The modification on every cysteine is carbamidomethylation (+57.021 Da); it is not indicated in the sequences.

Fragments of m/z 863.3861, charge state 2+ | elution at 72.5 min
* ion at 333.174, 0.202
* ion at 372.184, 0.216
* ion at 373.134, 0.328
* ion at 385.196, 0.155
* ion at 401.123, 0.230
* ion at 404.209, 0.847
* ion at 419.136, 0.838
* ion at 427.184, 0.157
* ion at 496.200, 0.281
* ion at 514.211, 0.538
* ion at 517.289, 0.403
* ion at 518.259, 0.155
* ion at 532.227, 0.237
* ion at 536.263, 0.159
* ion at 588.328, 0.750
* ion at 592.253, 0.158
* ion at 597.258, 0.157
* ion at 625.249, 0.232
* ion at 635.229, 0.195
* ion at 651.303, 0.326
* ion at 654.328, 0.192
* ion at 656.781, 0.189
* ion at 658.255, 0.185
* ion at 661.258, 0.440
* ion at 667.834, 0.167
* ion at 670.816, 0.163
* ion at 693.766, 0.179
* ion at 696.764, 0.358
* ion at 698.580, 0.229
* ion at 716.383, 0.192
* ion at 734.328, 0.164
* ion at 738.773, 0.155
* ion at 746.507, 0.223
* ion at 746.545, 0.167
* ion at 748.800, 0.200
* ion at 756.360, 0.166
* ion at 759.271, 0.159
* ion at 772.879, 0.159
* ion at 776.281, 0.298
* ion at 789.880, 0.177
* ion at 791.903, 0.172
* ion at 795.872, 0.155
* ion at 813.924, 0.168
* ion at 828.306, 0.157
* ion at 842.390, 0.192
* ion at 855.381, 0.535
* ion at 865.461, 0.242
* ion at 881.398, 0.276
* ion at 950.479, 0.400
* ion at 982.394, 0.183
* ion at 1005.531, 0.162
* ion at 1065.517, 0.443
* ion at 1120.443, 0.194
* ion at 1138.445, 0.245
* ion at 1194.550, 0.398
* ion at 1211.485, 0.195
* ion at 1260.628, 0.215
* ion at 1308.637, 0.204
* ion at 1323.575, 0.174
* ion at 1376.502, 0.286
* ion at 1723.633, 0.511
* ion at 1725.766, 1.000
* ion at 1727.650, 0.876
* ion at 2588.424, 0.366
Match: SSDELEDSFQALAEGK
Reliability: 99%
Precursor error: -9.5 ppm; Explained intensity: 42%; Bonds covered: 9 of 15; From protein: Spectrin alpha chain, erythrocytic 1 (SPTA1, F1MMQ8); Position in protein: 2353-2368; Organism: Bos taurus
Explained peaks:
m/z 333.174: y3
m/z 401.123: b4-18
m/z 404.209: y4
m/z 419.136: b4
m/z 514.211: b5-18
m/z 517.289: y5
m/z 532.227: b5
m/z 588.328: y6
m/z 654.328: y12(2+)
m/z 661.258: b6
m/z 716.383: y7
m/z 776.281: b7
m/z 950.479: y9
m/z 1065.517: y10
m/z 1120.443: b10-18
m/z 1138.445: b10
m/z 1194.550: y11
m/z 1725.766: precursor

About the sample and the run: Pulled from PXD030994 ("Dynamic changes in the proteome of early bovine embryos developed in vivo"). The sample was sourced from Bos taurus. Sample conditions: strain: Holstein (donor dams); material: pooled embryos; setting: developed in vivo; time: 8-12 cell stage. The proteins underwent trypsin digestion. Spectra from timsTOF Pro.